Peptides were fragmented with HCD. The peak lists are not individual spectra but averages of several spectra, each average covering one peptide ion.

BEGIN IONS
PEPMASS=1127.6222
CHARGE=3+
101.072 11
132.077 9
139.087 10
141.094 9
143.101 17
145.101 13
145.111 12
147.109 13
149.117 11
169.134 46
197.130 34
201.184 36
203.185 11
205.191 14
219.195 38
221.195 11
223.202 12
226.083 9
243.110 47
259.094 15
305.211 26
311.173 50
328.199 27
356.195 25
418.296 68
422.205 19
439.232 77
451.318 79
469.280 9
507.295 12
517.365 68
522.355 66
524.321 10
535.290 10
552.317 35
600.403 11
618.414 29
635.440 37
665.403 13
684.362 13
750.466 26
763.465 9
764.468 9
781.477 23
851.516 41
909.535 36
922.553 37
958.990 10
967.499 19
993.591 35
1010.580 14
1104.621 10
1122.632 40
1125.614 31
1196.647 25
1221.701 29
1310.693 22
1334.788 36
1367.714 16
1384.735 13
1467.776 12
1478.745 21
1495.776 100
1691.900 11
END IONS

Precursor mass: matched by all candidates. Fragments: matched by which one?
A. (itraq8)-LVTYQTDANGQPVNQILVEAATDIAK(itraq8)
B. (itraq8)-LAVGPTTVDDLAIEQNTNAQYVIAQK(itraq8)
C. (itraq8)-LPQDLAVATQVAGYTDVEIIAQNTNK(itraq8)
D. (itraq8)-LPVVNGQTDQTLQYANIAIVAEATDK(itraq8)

A. b and y ions matched: 22 for A, 2 for B, 3 for C and 4 for D.

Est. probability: 0.99
Explained peaks: 451.318 [y1] | 522.355 [y2] | 635.440 [y3] | 750.466 [y4] | 851.516 [y5] | 922.553 [y6] | 993.591 [y7] | 1122.632 [y8] | 1221.701 [y9] | 1334.788 [y10] | 418.296 [b1] | 517.365 [b2] | 618.414 [b3] | 781.477 [b4] | 909.535 [b5] | 1010.580 [b6] | 1125.614 [b7] | 1196.647 [b8] | 1310.693 [b9] | 1367.714 [b10] | 1495.776 [b11] | 1691.900 [b13] | 1104.621 [y8-H2O] | 600.403 [b3-H2O] | 763.465 [b4-H2O] | 1478.745 [b11-NH3] | 1467.776 [a11] | 169.134 [int. PV-CO] | 197.130 [int. PV] | 243.110 [int. NQ] | 311.173 [int. PVN] | 356.195 [int. NQI] | 439.232 [int. QPVN] | 469.280 [int. NQIL] | 552.317 [int. PVNQI] | 665.403 [int. PVNQIL] | 101.072 [Q immonium] | 305.211 [whole tag]